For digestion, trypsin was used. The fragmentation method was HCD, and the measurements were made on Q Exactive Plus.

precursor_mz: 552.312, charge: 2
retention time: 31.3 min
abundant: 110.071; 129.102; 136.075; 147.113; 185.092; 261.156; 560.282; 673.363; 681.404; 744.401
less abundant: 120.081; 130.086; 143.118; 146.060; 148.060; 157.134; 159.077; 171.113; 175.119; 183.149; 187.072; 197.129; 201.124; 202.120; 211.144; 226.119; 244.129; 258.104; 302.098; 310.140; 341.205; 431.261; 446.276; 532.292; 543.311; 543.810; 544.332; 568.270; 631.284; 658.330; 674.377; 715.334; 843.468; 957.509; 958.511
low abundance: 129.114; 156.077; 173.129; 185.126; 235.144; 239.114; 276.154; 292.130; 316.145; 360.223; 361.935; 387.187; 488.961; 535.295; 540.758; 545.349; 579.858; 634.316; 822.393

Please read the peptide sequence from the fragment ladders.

Precursor neutral mass is 1102.609 Da (m/z 552.312, charge state 2+).

y ions, from the C-terminus, starting at water plus a proton (19.018):
y1 147.113: +128.095 = K
y2 261.156: +114.043 = N
y3 360.223: +99.067 = V
y4 431.261: +71.038 = A
y6 681.404: +250.143 = possibly H + L/I (order not shown)
Last y ion to whole peptide (MH+): 422.21 = residues left unassigned

For the b series, read from the N-terminus and start from a proton (1.007):
b? 310.140: +309.133 = residues left unassigned
b? 560.282: +250.142 = possibly H + L/I (order not shown)
b? 673.363: +113.081 = L/I
b? 744.401: +71.038 = A
b? 843.468: +99.067 = V
b? 957.509: +114.041 = N
From the end of the b ladder to the whole peptide (MH+, less water): 128.10 = K

Given the precursor mass, the b ion at 310.140 and the y ion at 681.404 break bonds that are 113.08 apart: L/I
Given the precursor mass, the b ion at 560.282 and the y ion at 681.404 break bonds that are 137.06 apart: H

Combined: [309.133 Da]LHLAVNK. These steps give only the mass of each gap. Mass does not tell L from I, so L stands for either.

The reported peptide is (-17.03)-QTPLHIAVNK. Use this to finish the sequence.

309.133 Da is (-17.03)-QTP, whose residues add up to 309.132.
Total: 1102.613 Da calculated, 1102.609 Da from the precursor.

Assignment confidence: 99%
Ion assignments: 147.113 y1 | 261.156 y2 | 360.223 y3 | 431.261 y4 | 681.404 y6 | 341.205 y6^2 | 446.276 y8^2 | 310.140 b3 | 560.282 b5 | 673.363 b6 | 744.401 b7 | 843.468 b8 | 957.509 b9 | 129.102 y1-18 | 130.086 y1-17 | 244.129 y2-17 | 292.130 b3-18 | 185.092 a2 | 543.311 precursor-18^2 | 143.118 int(AV-28) | 171.113 int(AV) | 183.149 int(PL-28) | 211.144 int(PL) | 110.071 H immonium | 543.810 precursor-18^2 iso1 | 958.511 b9 iso1